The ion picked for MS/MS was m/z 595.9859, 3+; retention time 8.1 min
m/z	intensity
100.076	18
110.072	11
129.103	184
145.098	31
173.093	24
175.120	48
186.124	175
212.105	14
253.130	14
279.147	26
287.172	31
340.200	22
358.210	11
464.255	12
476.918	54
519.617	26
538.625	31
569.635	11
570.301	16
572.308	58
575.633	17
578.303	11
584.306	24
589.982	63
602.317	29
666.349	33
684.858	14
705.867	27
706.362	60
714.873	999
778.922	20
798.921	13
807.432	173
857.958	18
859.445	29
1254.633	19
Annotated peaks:
  110.07 Imm-H
  145.10 a2
  173.09 b2
  175.12 y1
  186.12 int GK
  212.11 b3-H2O
  287.17 int TGK
  340.20 b4-H2O
  358.21 b4
  464.26 b9^2
  519.62 y13^3
  538.63 y14^3
  570.30 int PQSTR
  572.31 y15^3
  589.98 p-H2O^3
  602.32 y10^2
  666.35 y11^2
  705.87 y12-H2O^2
  706.36 y12-NH3^2
  714.87 y12^2
  778.92 y13^2
  798.92 y14-NH3^2
  807.43 y14^2
  857.96 y15^2
  859.45 y7
Putative peptide: ATGKPQSTRPLSSYHR 99%
Modified residues: none
Elemental formula: C76H124N26O24
Monoisotopic mass: 1784.9282 Da
Error: +4.3 ppm
Cleavages seen: 8 of 15
Observed mass: 1784.936 Da

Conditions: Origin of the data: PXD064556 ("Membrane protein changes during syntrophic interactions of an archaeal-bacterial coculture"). Organisms in this study: Nitratidesulfovibrio vulgaris str. Hildenborough and Methanococcus maripaludis S2. Conditions of this sample: material: whole cells; medium: CCMA medium, anaerobic, 37 °C; time: stationary phase. Cleavage enzyme: trypsin. How were the spectra acquired? On Orbitrap Exploris 480, using HCD.